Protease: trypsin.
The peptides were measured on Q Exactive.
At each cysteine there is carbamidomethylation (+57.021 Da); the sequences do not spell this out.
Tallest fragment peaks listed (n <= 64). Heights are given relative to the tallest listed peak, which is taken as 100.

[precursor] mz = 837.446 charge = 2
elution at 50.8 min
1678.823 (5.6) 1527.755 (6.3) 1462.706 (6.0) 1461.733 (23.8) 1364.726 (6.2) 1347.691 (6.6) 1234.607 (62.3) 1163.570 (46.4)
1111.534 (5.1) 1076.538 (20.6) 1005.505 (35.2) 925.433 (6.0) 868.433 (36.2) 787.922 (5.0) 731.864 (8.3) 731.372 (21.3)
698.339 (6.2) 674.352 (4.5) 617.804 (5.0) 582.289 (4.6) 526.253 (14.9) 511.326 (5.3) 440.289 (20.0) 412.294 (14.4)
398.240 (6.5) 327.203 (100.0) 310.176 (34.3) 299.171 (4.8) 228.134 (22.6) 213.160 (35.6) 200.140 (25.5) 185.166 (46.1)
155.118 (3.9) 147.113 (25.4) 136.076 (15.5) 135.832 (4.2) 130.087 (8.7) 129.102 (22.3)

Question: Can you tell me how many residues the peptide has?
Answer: Peptide length = 16 residues.

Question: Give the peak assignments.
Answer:
147.11: y1 +K
310.18: y2 +Y
526.25: y4 +SE
698.34: y6 +TA
868.43: y8 +GL
1005.51: y9 +H
1076.54: y10 +A
1163.57: y11 +S
582.29: y11^2
1234.61: y12 +A
617.80: y12^2
1347.69: y13 +I
674.35: y13^2
1461.73: y14 +N
731.37: y14^2
787.92: y15^2 +I
213.16: b2 +VI
327.20: b3 +N
440.29: b4 +I
511.33: b5 +A
1364.73: b14
129.10: y1-H2O
130.09: y1-NH3
185.17: a2
412.29: a4
200.14: int IN-CO
228.13: int IN
299.17: int NIA
136.08: imm(Y)

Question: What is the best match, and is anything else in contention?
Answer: VINIASAHGLTASEYK
P(correct): 99%

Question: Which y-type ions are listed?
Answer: y1, y2, y4, y6, y8, y9, y10, y11, y12, y13, y14 and y15.

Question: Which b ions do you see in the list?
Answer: b2, b3, b4, b5 and b14.